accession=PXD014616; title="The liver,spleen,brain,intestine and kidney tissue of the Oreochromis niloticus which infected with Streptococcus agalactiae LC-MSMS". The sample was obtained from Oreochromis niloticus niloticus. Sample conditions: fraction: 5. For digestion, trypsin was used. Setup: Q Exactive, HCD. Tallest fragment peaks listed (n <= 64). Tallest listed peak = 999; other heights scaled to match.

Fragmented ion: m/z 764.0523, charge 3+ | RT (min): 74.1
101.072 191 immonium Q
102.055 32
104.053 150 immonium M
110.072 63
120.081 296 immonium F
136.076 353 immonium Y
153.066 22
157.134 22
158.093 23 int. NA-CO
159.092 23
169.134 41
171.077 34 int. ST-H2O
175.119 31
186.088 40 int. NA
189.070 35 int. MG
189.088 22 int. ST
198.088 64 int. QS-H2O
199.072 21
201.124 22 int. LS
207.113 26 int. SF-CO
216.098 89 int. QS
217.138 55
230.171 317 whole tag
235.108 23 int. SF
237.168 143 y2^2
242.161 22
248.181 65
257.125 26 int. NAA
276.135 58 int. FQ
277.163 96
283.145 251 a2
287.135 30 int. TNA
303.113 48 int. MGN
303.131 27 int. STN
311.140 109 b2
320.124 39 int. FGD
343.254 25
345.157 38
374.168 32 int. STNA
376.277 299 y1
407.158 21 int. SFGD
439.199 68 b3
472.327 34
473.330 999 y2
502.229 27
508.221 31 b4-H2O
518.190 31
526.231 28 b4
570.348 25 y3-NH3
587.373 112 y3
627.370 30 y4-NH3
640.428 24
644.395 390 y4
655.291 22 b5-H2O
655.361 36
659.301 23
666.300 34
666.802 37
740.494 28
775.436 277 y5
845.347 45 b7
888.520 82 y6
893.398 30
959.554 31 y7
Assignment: YFQSFGDLSTNAAIMGNPK(tmt)
Conf.: 99%
Formula: C100[13C]4H157N24[15N]O31S | Monoisotopic mass: 2289.1303 Da | Precursor error: +2.1 ppm | Share of listed intensity explained: 85% | Cleavages seen: 11 of 18 | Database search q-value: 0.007 | Protein match: Hemoglobin subunit epsilon 1 (HBE1, A0A669DNM1) | Residues: 42-60 | Residues whose order the peaks leave open: Y1-F2, F5-D7, L8-A12